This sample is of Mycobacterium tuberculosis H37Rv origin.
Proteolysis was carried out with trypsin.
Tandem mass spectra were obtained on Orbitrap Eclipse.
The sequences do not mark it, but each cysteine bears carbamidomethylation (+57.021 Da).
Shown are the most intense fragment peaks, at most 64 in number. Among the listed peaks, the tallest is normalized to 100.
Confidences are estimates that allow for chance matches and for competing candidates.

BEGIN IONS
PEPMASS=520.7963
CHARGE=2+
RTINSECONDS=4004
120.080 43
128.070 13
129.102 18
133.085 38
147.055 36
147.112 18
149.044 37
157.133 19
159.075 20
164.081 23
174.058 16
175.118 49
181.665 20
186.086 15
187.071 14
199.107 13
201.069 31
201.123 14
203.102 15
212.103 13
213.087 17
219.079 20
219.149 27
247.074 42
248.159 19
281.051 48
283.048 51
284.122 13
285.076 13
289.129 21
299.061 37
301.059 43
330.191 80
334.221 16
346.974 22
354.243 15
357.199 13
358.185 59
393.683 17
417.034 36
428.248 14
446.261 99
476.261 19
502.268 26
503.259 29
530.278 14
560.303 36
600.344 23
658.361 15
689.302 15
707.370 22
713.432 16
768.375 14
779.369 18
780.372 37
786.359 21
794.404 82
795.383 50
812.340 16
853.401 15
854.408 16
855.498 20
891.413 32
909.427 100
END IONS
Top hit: GQAALTGPVAR
How sure: 90%
Runners-up: none
PTMs: none
Monoisotopic mass: 1039.5774 Da
Bond coverage: 4 of 10
Species: Mycobacterium tuberculosis
Precursor neutral mass: 1039.578 Da
Fragment assignments: 175.118 -> y1; 600.344 -> y6; 713.432 -> y7; 855.498 -> y9; 186.086 -> b2
Likely interfering peptide: MDSFNPTTK/2 at m/z 520.74, with 147.112 -> y1; 247.074 -> b2; 248.159 -> y2; 446.261 -> y4; 560.303 -> y5; 707.370 -> y6; 794.404 -> y7; 909.427 -> y8